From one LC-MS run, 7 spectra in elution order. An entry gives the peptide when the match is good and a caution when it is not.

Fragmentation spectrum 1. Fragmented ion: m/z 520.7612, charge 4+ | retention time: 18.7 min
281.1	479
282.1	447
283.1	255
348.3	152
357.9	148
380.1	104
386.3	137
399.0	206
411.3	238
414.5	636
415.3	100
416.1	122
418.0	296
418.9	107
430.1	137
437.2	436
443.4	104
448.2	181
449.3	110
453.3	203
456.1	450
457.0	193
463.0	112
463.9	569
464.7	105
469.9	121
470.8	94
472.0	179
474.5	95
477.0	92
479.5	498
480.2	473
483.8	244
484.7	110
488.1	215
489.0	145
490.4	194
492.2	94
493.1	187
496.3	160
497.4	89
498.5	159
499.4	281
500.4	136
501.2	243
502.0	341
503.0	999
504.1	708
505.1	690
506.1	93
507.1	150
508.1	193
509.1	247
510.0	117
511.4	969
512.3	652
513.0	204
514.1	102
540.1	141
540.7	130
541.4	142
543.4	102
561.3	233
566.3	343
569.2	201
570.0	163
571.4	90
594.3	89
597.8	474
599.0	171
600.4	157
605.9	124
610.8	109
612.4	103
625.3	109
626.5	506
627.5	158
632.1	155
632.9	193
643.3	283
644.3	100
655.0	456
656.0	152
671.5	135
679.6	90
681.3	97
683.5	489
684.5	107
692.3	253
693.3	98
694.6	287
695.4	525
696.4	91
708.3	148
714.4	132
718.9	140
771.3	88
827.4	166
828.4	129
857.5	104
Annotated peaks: y5 at 594.3, y6 at 681.3, y13²⁺ at 597.8, y14²⁺ at 626.5, y15²⁺ at 655.0, y15³⁺ at 437.2, y16²⁺ at 683.5, y16³⁺ at 456.1, y17²⁺ at 718.9, b6 at 643.3, b7 at 714.4, b8 at 771.3, b6 13C at 644.3
Putative peptide: LASELEAGGGGGGGDVASPGHKR via the M+1 peak
Certainty: 99%
Alternatives: nothing close
Modified residues: none
Taxon: Chlamydomonas reinhardtii
Residues the ladder does not order: L1-E6, G11-A17, P19-R23

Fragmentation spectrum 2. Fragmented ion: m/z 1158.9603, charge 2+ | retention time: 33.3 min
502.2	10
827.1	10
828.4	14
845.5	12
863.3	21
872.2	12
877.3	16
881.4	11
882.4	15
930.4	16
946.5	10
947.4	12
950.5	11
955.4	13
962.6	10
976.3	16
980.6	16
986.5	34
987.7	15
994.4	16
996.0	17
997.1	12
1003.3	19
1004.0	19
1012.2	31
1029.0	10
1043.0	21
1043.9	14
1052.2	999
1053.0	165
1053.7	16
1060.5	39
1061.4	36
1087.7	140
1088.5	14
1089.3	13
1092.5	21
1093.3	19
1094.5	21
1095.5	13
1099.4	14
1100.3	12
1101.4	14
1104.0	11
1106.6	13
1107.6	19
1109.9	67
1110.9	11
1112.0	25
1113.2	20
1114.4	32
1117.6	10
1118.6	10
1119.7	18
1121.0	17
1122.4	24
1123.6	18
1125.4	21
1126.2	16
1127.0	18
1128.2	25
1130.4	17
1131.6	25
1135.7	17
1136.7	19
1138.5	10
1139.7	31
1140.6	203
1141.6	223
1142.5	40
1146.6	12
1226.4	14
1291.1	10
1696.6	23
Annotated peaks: y16 at 1696.6, y20²⁺ at 1052.2, y21²⁺ at 1087.7, b11 at 1094.5, y20-H2O²⁺ at 1043.0, b11 13C at 1095.5
Putative peptide: AAAPPPDDDDEDDDMEDAGVGAK via the M+1 peak
Certainty: 75%
Alternatives: nothing close

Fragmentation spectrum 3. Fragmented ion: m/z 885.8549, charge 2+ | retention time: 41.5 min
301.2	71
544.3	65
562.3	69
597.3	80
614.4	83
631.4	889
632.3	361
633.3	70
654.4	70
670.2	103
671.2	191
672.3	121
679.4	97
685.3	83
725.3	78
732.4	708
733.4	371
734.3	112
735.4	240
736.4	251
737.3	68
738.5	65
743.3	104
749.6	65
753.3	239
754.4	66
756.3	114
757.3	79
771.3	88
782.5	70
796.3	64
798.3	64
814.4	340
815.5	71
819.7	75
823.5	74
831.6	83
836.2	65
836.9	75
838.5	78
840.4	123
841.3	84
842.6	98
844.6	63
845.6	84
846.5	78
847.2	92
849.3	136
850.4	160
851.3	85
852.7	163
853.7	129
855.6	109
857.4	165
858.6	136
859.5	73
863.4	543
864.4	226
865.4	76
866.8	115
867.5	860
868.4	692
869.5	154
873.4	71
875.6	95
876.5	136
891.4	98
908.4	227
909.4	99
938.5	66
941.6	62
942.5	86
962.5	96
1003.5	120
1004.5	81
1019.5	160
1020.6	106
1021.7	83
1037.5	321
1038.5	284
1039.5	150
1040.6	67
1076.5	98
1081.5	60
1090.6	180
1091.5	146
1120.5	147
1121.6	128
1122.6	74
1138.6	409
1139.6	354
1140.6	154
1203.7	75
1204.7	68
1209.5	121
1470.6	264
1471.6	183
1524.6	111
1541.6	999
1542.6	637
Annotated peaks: y3 at 301.2, y6 at 562.3, y9 at 863.4, y10 at 962.5, y11 at 1076.5, b8 at 908.4, b11 at 1209.5, b14 at 1470.6, b15 at 1541.6, y6-H2O at 544.3, b8-NH3 at 891.4, b15-NH3 at 1524.6, y9 13C at 864.4, b8 13C at 909.4, b14 13C at 1471.6, b15 13C at 1542.6
Putative peptide: YGQDAC(cam)NVGDEGGFAPN
Certainty: 90%
Alternatives: nothing close
Modified residues: carbamidomethylation on C6
Specificity: one end was not made by the enzyme
Residues the ladder does not order: Y1-C6, G9-E11, G12-F14, P16-N17

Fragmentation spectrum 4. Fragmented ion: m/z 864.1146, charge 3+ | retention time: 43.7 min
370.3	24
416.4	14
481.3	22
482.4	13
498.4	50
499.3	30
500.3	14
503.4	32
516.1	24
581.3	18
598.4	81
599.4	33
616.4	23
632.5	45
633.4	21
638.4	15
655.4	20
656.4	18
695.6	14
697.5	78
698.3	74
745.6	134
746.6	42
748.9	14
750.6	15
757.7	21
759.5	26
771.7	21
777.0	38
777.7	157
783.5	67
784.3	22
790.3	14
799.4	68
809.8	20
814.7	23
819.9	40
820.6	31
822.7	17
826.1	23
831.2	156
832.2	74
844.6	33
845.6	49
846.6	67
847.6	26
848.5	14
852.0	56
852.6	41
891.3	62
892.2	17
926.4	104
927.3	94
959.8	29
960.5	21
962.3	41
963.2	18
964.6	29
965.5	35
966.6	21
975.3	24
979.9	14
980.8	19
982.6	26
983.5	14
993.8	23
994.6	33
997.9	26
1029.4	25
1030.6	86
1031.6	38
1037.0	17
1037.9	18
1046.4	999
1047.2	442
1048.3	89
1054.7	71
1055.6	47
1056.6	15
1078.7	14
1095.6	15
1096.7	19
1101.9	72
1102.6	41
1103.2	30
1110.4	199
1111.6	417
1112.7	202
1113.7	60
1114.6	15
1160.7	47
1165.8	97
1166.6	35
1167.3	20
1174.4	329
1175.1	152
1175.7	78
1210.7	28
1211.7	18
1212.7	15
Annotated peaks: y5 at 503.4, y22²⁺ at 926.4, y25²⁺ at 1046.4, y26²⁺ at 1110.4, y27²⁺ at 1174.4, b3 at 370.3, b4 at 498.4
Putative peptide: LQQQPAAAAAAAAAAAVGHSNGGTEAGVK via the M+2 peak
Certainty: 99%
Alternatives: nothing close
Modified residues: none
Taxon: Chlamydomonas reinhardtii
Residues the ladder does not order: L1-Q2, P5-A7, A8-T24, E25-K29

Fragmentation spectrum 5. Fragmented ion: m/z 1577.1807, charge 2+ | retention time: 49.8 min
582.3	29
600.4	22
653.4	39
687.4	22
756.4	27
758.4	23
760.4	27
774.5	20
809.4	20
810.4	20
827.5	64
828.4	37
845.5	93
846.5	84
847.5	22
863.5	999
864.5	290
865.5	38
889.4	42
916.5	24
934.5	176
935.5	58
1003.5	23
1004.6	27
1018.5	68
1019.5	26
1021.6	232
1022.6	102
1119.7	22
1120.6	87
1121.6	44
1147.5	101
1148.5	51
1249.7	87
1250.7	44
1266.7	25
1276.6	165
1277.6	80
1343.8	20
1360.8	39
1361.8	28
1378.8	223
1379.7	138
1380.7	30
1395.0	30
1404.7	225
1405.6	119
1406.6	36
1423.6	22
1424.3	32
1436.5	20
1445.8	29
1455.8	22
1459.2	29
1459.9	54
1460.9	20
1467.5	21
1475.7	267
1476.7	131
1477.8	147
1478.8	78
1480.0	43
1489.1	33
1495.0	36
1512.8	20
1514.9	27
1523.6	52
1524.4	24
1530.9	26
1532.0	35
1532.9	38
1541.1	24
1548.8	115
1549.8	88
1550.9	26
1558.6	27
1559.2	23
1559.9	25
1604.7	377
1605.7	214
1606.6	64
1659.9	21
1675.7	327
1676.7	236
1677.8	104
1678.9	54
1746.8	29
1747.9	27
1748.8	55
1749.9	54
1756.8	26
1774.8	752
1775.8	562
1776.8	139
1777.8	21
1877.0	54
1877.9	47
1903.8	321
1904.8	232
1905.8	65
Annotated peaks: y7 at 653.4, y9 at 863.5, y10 at 934.5, y11 at 1021.6, y12 at 1120.6, y13 at 1249.7, y14 at 1378.8, y15 at 1477.8, y16 at 1548.8, y17 at 1677.8, y18 at 1748.8, y19 at 1877.0, b6 at 760.4, b7 at 889.4, b8 at 1018.5, b9 at 1147.5, b10 at 1276.6, b11 at 1404.7, b12 at 1475.7, b13 at 1604.7, b14 at 1675.7, b15 at 1774.8, b16 at 1903.8, y9-H2O at 845.5, y10-H2O at 916.5, y11-NH3 at 1004.6, y14-H2O at 1360.8, y16-H2O at 1530.9, y17-H2O at 1659.9, b15-H2O at 1756.8, y9 13C at 864.5, y10 13C at 935.5, b8 13C at 1019.5, y11 13C at 1022.6, y12 13C at 1121.6, b9 13C at 1148.5, y13 13C at 1250.7, b10 13C at 1277.6, y14 13C at 1379.7, b11 13C at 1405.6, b12 13C at 1476.7, y15 13C at 1478.8, y16 13C at 1549.8, b13 13C at 1605.7, b14 13C at 1676.7, y17 13C at 1678.9, y18 13C at 1749.9, b15 13C at 1775.8, y19 13C at 1877.9, b16 13C at 1904.8
Putative peptide: SEREEEEEEEQAEAVEEVSAPLSSNTSSA via the M+1 peak
Certainty: 99%
Alternatives: nothing close
Modified residues: none
Residues the ladder does not order: S1-E6, P21-L22, S23-A29

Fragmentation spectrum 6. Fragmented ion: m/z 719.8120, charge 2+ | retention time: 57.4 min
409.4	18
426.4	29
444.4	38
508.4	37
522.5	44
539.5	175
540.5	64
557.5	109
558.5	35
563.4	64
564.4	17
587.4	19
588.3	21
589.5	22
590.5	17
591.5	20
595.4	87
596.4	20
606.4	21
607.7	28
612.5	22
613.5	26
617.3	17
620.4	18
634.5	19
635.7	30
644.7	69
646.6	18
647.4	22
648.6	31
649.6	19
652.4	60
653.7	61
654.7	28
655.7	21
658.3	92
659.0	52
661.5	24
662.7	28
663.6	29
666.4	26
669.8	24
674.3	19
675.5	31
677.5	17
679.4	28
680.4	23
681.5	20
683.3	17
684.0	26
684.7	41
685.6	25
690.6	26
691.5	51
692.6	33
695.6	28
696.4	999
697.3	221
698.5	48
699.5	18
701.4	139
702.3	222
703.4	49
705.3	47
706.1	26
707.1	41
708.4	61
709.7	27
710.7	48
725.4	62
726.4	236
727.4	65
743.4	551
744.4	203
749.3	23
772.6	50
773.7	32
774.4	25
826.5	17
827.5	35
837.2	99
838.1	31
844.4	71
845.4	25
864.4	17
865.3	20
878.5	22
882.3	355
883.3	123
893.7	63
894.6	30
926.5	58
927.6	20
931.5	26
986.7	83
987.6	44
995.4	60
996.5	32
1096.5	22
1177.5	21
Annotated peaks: y4 at 508.4, y5 at 595.4, y6 at 696.4, y7 at 882.3, y8 at 995.4, y9 at 1096.5, b4 at 444.4, b5 at 557.5, b6 at 743.4, b7 at 844.4, b8 at 931.5, b10 at 1177.5, b5-H2O at 539.5, b6-H2O at 725.4, b6-NH3 at 726.4, b7-NH3 at 827.5, b5 13C at 558.5, y5 13C at 596.4, y6 13C at 697.3, b6-NH3 13C at 727.4, b6 13C at 744.4, b7 13C at 845.4, y7 13C at 883.3, y8 13C at 996.5
Putative peptide: DNLTLWTSDMQD
Certainty: 99%
Alternatives: nothing close
Modified residues: none
Taxon: Chlamydomonas reinhardtii
Specificity: one end was not made by the enzyme
Residues the ladder does not order: D1-L3, D9-M10, Q11-D12

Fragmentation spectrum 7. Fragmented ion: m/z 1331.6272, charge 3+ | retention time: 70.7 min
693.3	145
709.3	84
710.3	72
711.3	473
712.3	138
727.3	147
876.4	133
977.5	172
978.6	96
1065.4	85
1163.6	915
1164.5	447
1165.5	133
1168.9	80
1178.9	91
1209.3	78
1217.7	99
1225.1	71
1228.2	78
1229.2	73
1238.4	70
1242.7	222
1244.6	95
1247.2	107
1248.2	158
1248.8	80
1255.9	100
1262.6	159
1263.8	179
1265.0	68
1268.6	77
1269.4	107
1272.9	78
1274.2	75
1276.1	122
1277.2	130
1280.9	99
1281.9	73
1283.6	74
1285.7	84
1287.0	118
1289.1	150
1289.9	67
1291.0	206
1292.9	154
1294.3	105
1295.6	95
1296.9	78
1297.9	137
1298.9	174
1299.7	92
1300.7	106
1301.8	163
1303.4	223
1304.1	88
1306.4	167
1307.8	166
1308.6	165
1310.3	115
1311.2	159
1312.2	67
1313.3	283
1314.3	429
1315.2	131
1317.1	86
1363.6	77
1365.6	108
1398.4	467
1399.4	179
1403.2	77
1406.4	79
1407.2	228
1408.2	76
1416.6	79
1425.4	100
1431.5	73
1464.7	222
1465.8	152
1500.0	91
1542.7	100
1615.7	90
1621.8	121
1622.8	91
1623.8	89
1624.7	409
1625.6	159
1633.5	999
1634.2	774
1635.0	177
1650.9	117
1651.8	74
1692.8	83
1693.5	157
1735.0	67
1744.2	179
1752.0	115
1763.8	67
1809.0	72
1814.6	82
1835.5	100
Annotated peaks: y8 at 876.4, y9 at 977.5, y10 at 1163.6, y11 at 1262.6, y12 at 1363.6, y13 at 1464.7, y14 at 1650.9, y16 at 1809.0, y25²⁺ at 1298.9, y27²⁺ at 1407.2, y31²⁺ at 1633.5, b7 at 727.3, b27²⁺ at 1365.6, y11-H2O at 1244.6, y27-H2O²⁺ at 1398.4, b7-H2O at 709.3, b28-H2O²⁺ at 1406.4, b34²⁺ or y15 at 1752.0, y9 13C at 978.6, y10 13C at 1164.5, y13 13C at 1465.8, y14 13C at 1651.8
Putative peptide: MTPQLGVPPEEC(cam)GAAVAAESSTGTWTTVWTDGLTSLDR via the M+1 peak
Certainty: 35%
Alternatives: nothing close

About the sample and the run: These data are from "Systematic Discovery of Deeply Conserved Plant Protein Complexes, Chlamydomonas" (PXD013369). This sample is of Chlamydomonas reinhardtii origin. Co-fractionation mass spectrometry (CF-MS) of Chlamydomonas reinhardtii native protein extracts, used to find conserved plant protein complexes. Whole-organism extract of strain UTEX 90 was separated by size exclusion and by ion exchange chromatography. An attempted nuclear extract of the cell-wall-less strain UTEX 2337 was separated by size exclusion. Each fraction was analysed by LC-MS/MS. Conditions of this sample: run type: fraction series; material: whole cells; fraction: 50. Enzyme: trypsin. Fragmented by CID. Fragment masses are of low resolution, good to about 0.5 m/z.